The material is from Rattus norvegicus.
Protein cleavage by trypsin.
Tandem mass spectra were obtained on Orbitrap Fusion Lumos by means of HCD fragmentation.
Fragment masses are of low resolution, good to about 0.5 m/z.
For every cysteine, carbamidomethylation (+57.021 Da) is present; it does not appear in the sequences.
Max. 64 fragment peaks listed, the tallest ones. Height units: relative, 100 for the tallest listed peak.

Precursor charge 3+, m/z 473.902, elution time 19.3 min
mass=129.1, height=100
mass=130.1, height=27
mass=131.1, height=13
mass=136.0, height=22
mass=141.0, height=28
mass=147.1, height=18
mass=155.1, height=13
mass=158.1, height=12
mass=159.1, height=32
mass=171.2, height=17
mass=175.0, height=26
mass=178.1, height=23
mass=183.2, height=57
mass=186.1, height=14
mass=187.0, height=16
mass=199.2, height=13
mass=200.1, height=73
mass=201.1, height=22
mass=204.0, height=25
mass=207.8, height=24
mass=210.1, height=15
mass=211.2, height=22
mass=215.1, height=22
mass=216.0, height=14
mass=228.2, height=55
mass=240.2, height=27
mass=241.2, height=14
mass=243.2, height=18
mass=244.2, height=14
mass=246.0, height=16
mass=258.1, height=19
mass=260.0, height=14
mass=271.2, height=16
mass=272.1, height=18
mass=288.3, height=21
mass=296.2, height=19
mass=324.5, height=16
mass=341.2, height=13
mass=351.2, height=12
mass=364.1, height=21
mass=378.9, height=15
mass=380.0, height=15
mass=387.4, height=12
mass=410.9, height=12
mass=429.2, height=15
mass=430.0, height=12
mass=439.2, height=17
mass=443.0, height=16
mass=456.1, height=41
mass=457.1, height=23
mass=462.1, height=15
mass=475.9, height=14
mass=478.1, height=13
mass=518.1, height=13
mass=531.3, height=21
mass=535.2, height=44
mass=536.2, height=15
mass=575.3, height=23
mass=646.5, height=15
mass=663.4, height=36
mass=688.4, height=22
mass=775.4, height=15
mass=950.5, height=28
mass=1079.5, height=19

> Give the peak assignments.
129.1 [y1-H2O+], 200.1 [a2+], 228.2 [b2+], 535.2 [y5+], 663.4 [y6+], 950.5 [y9+], 204.0 [y2+], 211.2 [b2-NH3+], 364.1 [y3+], 1079.5 [y10+], 147.1 [y1+], 210.1 [b2-H2O+], 536.2 [y5+ iso1], 186.1 [y2-H2O+], 475.9 [y9++], 478.1 [y4+], 341.2 [b3+]

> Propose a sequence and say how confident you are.
1. LNIEGTEKGNCGK [high]

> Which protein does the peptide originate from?
ADAM metallopeptidase domain 22 (Adam22, A0A8I5Y6E8), residues 570 to 582 (not unique: other genes encoding it, 2).

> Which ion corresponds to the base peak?
The signal at m/z 129.1 is annotated y1-H2O+: the last residue (K), charge 1+ after loss of water.

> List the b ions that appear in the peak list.
b2 and b3.

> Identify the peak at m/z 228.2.
Ion b2+ is the peak at m/z 228.2: the first 2 residues (LN), charge 1+.